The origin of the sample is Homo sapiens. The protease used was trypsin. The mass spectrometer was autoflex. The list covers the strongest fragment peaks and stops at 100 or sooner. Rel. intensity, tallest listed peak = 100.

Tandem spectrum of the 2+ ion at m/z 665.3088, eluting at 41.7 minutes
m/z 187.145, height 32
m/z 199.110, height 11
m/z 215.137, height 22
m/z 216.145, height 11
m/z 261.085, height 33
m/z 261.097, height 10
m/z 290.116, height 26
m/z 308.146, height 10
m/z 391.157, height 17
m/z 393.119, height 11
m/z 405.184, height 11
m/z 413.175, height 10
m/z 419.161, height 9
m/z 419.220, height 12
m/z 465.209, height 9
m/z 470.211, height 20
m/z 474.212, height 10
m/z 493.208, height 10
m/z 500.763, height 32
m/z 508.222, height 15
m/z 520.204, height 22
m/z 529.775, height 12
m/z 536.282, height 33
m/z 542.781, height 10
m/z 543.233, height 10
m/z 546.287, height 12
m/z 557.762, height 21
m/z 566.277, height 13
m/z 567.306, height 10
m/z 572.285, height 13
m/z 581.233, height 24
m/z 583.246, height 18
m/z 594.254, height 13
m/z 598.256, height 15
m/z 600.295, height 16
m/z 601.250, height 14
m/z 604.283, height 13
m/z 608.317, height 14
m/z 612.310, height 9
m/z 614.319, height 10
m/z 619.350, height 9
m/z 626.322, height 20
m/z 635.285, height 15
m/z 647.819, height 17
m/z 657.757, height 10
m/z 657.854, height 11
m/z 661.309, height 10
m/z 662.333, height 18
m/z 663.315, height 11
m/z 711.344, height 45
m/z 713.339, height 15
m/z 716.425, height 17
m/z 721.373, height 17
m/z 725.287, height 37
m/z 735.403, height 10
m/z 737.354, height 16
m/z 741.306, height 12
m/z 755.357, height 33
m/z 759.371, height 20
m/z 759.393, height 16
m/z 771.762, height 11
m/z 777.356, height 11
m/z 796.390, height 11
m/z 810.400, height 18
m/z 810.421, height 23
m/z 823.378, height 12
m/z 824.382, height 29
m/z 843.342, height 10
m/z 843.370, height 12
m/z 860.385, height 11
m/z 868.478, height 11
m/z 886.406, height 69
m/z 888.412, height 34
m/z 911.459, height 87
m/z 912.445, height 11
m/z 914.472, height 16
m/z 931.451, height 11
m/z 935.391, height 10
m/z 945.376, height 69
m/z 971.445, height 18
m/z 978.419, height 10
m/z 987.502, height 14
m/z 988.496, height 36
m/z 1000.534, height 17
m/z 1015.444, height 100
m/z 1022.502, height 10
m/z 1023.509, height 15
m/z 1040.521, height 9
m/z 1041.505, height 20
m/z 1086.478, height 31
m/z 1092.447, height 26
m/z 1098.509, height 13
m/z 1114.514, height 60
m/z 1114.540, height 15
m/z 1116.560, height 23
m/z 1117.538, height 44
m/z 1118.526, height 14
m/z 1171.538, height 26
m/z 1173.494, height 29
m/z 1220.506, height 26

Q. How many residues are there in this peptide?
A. Residue count: 11.

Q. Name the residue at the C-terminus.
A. The residue is lysine (K).

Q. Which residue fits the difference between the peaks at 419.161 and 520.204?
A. Between the peaks lies a gap of 101.043, matching threonine (T), for which the residue mass is 101.048.

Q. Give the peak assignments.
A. 470.211 -> y3 +YC[Carbamidomethyl]K; 598.256 -> y4 +Q; 711.344 -> y5 +L; 810.421 -> y6 +V; 911.459 -> y7 +T; 1040.521 -> y8 +E; 1171.538 -> y9 +M; 290.116 -> b3 +SAM; 419.161 -> b4 +E; 520.204 -> b5 +T; 581.233 -> y4-NH3; 1022.502 -> y8-H2O; 601.250 -> b6-H2O; 843.370 -> b8-NH3

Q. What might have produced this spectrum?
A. SAMETVLQYC[Carbamidomethyl]K
Reliability: confident

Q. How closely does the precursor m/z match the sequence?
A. Since the calculated m/z is 665.3125, the error works out to -5.6 ppm.